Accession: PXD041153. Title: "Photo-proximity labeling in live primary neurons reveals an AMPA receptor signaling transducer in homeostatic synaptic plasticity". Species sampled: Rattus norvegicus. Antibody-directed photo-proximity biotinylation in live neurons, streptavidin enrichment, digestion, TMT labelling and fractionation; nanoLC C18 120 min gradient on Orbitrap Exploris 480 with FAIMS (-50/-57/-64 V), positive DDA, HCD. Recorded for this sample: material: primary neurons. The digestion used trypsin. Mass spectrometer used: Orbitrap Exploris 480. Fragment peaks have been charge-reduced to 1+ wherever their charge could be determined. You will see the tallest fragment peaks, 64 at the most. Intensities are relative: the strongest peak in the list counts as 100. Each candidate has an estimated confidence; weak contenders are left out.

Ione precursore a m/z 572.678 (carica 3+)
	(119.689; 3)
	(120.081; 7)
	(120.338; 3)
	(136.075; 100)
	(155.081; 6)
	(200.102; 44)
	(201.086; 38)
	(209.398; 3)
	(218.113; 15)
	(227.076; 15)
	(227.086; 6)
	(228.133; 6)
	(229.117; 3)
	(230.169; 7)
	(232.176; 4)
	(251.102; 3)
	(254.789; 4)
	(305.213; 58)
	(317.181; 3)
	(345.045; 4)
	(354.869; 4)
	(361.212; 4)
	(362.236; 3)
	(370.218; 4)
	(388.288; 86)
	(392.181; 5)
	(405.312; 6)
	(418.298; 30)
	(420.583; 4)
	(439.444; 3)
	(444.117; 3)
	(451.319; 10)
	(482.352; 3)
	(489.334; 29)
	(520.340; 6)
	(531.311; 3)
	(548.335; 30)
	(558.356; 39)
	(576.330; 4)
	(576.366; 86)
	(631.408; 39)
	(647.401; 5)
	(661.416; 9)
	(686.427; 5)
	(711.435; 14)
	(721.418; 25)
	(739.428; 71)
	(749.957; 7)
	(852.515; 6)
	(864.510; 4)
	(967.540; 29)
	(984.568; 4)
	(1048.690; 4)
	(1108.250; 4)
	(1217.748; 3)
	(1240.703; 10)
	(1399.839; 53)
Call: (+304.21)-LASYLDK(+304.21)VQA 99%
Theoretical neutral mass: 1715.0115 Da
Share of listed intensity explained: 73%
From protein: Keratin, type I cytoskeletal 9 (KRT9, P35527)
Organism: Homo sapiens
Specificity: one end was not made by the enzyme
Fragment annotation:
	(119.689; 3) ?
	(120.081; 7) ?
	(120.338; 3) ?
	(136.075; 100) immonium Y
	(155.081; 6) ?
	(200.102; 44) y2-H2O
	(201.086; 38) y2-NH3
	(209.398; 3) ?
	(218.113; 15) y2
	(227.076; 15) ?
	(227.086; 6) ?
	(228.133; 6) internal VQ
	(229.117; 3) internal LD
	(230.169; 7) ?
	(232.176; 4) ?
	(251.102; 3) internal SY
	(254.789; 4) ?
	(305.213; 58) cleaved tag
	(317.181; 3) y3
	(345.045; 4) ?
	(354.869; 4) ?
	(361.212; 4) ?
	(362.236; 3) ?
	(370.218; 4) ?
	(388.288; 86) ?
	(392.181; 5) internal YLD
	(405.312; 6) ?
	(418.298; 30) b1
	(420.583; 4) ?
	(439.444; 3) ?
	(444.117; 3) ?
	(451.319; 10) ?
	(482.352; 3) ?
	(489.334; 29) b2
	(520.340; 6) internal DK(+304.21)-CO
	(531.311; 3) ?
	(548.335; 30) internal DK(+304.21)
	(558.356; 39) b3-H2O
	(576.330; 4) ?
	(576.366; 86) b3
	(631.408; 39) ?
	(647.401; 5) internal DK(+304.21)V
	(661.416; 9) internal LDK(+304.21)
	(686.427; 5) ?
	(711.435; 14) a4
	(721.418; 25) b4-H2O
	(739.428; 71) b4
	(749.957; 7) b8++
	(852.515; 6) b5
	(864.510; 4) y5
	(967.540; 29) b6
	(984.568; 4) ?
	(1048.690; 4) ?
	(1108.250; 4) ?
	(1217.748; 3) ?
	(1240.703; 10) ?
	(1399.839; 53) b7